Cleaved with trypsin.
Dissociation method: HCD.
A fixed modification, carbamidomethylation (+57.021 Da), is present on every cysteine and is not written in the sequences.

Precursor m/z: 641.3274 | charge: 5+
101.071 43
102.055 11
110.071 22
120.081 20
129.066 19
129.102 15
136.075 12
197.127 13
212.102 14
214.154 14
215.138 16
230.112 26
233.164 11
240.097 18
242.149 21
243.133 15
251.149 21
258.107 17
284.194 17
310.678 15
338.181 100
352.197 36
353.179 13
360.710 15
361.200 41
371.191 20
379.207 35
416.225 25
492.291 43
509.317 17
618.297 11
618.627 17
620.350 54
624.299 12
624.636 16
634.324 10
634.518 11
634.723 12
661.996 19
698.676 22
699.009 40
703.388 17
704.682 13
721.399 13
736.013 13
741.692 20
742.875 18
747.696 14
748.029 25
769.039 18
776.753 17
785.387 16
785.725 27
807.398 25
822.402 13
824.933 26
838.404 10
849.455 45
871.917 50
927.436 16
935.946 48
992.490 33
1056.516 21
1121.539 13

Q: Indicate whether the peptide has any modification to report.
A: No reportable modification.

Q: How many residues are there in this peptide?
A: The peptide is 26 residues long.

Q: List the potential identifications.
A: HLQLQTQLEQLQEETFRLEAAKDDYR (secure, 99%)

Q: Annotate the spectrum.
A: 101.071 (immonium Q) | 102.055 (immonium E) | 110.071 (immonium H) | 120.081 (immonium F) | 136.075 (immonium Y) | 212.102 (int(QT-H2O)) | 214.154 (int(LQ-CO)) | 215.138 (int(LE-CO)) | 230.112 (int(QT)) | 240.097 (int(EQ-H2O)) | 242.149 (int(LQ)) | 243.133 (int(LE)) | 251.149 (b2) | 258.107 (int(EQ)) | 310.678 (b5++) | 338.181 (y2) | 352.197 (b6-H2O++) | 353.179 (int(QLE-H2O)) | 361.200 (b6++) | 371.191 (int(QLE)) | 379.207 (b3) | 416.225 (b7-H2O++) | 492.291 (b4) | 620.350 (b5) | 624.299 (y15+++) | 624.636 (y15+++ M+1) | 661.996 (y16+++) | 703.388 (b6-H2O) | 704.682 (y17+++) | 721.399 (b6) | 742.875 (y12++) | 747.696 (y18+++) | 748.029 (y18+++ M+1) | 785.387 (y19+++) | 785.725 (y19+++ M+1) | 807.398 (y13++) | 838.404 (y7) | 849.455 (b7) | 871.917 (y14++) | 927.436 (y15-NH3++) | 935.946 (y15++) | 992.490 (y16++) | 1056.516 (y17++)

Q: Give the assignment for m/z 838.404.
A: The peak at m/z 838.404 is y7: the last 7 residues (AAKDDYR), charge 1+.

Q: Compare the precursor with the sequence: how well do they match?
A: The expected m/z is 641.3284, making the error -1.5 ppm.